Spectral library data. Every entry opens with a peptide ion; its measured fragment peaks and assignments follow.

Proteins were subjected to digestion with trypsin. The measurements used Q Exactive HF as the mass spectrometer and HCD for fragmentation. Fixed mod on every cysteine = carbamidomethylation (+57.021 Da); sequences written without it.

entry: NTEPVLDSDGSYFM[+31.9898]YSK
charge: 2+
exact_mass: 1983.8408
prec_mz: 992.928
peak_mz: [1640.719, 1543.656, 1444.597, 1331.513, 1313.480, 1216.482, 1129.450, 1016.414, 1014.424, 1009.481, 957.405, 870.369, 860.899, 820.860, 707.306, 660.302, 627.299, 560.240, 541.262, 497.237, 474.169, 425.240, 424.182, 398.166, 397.209, 393.249, 345.141, 328.114, 327.131, 313.187, 311.107, 310.212, 310.104, 309.121, 301.114, 299.135, 292.094, 285.192, 284.087, 283.105, 280.166, 268.092, 242.077, 234.145, 227.103, 216.133, 216.098, 209.092, 199.072, 198.087, 197.129, 188.103, 186.124, 181.061, 171.077, 169.134, 153.066, 147.113, 143.082, 136.076, 130.086, 129.102, 120.081, 102.055]
height: [0.28, 0.06, 0.36, 0.36, 0.05, 0.30, 0.13, 0.05, 0.30, 0.10, 0.09, 0.13, 0.05, 0.14, 0.23, 0.06, 0.05, 0.20, 0.05, 0.09, 0.08, 0.25, 0.05, 0.09, 0.12, 0.04, 0.19, 0.05, 0.33, 0.04, 0.10, 0.13, 0.05, 0.05, 0.08, 0.06, 0.05, 0.11, 0.05, 0.04, 0.10, 0.10, 0.06, 0.19, 0.08, 0.05, 1.00, 0.04, 0.35, 0.49, 0.66, 0.26, 0.27, 0.14, 0.11, 0.81, 0.04, 0.11, 0.09, 0.12, 0.07, 0.11, 0.05, 0.33]
annotation: ["y14+", "y13+", "y12+", "y11+", null, "y10+", "y9+", null, "y8+", null, "y7+", "y6+", null, "y14++", "y5+", null, "int(PVLDSD)", "y4+", "b5+", null, "int(YFM[+31.9898])", "int(PVLD)", "b4-H2O+", null, "y3+", null, "b3+", "b3-NH3+", "b3-H2O+", null, "int(FM[+31.9898])", "int(PVL)", null, null, null, null, null, null, null, null, null, null, null, "y2+", "int(EP)", "y2-H2O+", "b2+", "int(EP-H2O)", "b2-NH3+", "b2-H2O+", "int(PV)", "a2+", null, null, null, "int(PV-CO)", null, "y1+", null, "Y immonium", "y1-NH3+", "y1-H2O+", "F immonium", "E immonium"]
ID confidence: probable, 90%